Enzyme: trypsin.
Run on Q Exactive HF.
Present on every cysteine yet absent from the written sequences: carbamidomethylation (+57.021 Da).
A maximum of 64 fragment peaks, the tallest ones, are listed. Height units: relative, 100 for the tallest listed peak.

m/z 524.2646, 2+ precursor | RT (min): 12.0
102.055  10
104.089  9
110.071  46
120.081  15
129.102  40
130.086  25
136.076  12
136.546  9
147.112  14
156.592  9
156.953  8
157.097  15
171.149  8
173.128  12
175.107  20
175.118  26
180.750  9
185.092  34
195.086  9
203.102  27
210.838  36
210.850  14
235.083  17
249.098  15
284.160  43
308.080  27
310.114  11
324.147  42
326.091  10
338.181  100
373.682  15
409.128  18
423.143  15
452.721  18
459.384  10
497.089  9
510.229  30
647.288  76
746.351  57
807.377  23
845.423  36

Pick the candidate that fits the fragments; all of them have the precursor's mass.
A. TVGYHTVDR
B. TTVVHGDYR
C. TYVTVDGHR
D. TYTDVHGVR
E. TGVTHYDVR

Chosen: B (TTVVHGDYR).

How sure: firm, 99%
Labelled peaks: 175.118 y1 | 338.181 y2 | 510.229 y4 | 647.288 y5 | 324.147 y5 2+ | 746.351 y6 | 373.682 y6 2+ | 845.423 y7 | 203.102 b2 | 185.092 b2-H2O | 284.160 b3-H2O | 175.107 a2 | 195.086 internal-HG | 310.114 internal-HGD | 110.071 imm. H | 136.076 imm. Y